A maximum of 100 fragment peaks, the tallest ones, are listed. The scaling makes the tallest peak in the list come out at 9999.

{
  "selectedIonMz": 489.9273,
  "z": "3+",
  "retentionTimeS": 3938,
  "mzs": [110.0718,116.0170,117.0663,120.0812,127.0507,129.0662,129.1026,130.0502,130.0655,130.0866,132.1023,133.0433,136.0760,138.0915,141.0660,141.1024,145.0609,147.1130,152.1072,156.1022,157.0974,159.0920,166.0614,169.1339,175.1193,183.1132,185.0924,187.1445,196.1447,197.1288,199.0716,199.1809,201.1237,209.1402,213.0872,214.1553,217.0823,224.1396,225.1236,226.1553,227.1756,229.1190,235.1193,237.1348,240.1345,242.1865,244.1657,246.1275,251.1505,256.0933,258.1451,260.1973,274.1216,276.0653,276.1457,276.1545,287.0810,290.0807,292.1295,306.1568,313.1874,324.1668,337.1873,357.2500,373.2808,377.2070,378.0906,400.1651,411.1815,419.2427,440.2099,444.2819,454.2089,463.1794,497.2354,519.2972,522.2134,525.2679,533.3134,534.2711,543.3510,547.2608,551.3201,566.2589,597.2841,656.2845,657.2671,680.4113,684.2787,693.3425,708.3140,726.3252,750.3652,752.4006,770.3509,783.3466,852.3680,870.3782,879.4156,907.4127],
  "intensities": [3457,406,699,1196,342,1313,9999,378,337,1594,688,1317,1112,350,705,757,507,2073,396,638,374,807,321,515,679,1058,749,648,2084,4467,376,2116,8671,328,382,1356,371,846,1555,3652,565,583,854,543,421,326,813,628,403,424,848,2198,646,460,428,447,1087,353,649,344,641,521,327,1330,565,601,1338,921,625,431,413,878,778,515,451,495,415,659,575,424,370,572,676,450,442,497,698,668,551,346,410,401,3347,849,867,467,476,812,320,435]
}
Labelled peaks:
H immonium: 110.0718
y1+: 132.1023
C(cam) immonium: 133.0433
a2+: 214.1553
b2-H2O+: 224.1396
b2-NH3+: 225.1236
y2-H2O+: 242.1865
y2+: 260.1973
y3+: 357.2500
y4+: 444.2819
b8-H2O++: 454.2089
b5-H2O+: 497.2354
y5+: 543.3510
b10-H2O++: 547.2608
b6-H2O+: 657.2671
y6+: 680.4113
b7-H2O+: 770.3509
b8-H2O+: 907.4127
Interpretation: QLGSEC(+57.02)LHVSPKI, probability 0.99
Matched intensity: 19%
Cleavages seen: 6 of 12
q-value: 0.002
Protein match: Acyl-coenzyme A thioesterase 1 (Acot1, O55137)
Location: 407-419
Organism: Mus musculus
Measured neutral mass: 1466.760 Da
Residues the ladder does not order: Q1-L7

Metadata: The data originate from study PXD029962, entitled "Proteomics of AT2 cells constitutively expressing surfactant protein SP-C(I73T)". Sample origin: Mus musculus. Sample conditions: strain: C57BL/6J; material: isolated lung alveolar type 2 cells; genotype: Sftpc I73T knock-in (I73T/CreERT). The proteins had been digested by trypsin. Instrument: Q Exactive HF, HCD.